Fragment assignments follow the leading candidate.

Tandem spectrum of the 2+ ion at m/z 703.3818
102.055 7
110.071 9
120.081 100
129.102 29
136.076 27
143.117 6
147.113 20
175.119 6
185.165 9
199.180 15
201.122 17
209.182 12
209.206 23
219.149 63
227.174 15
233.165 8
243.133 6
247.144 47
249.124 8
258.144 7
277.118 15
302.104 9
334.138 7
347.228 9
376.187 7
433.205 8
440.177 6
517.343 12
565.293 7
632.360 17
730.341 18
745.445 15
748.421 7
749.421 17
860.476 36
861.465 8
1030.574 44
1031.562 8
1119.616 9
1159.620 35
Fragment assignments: 102.06 = imm(E), 120.08 = imm(F), 129.10 = y1-H2O, 147.11 = y1, 201.12 = int(TV), 219.15 = a2, 247.14 = b2, 249.12 = int(FE-CO), 277.12 = int(FE), 334.14 = int(FEG), 347.23 = y3, 376.19 = b3, 433.21 = b4, 632.36 = y6, 745.45 = y7, 860.48 = y8, 1030.57 = y10, 1159.62 = y11
Rank 1: VFEGIDIN(deam)GITVK, near certain
Mods: deamidation on N8
Molecular formula: C64H104N14O21
Monoisotopic mass: 1404.7500 Da
Cleavages seen: 8 of 12
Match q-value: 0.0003
Precursor neutral mass: 1404.749 Da
Order taken from the database: V1-F2, N8-I10, T11-V12

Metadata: This sample is of Arabidopsis thaliana origin. Conditions of this sample: strain: Columbia-0; genotype: wild type. Cleaved with trypsin. Instrument = Q Exactive HF; fragmentation = HCD.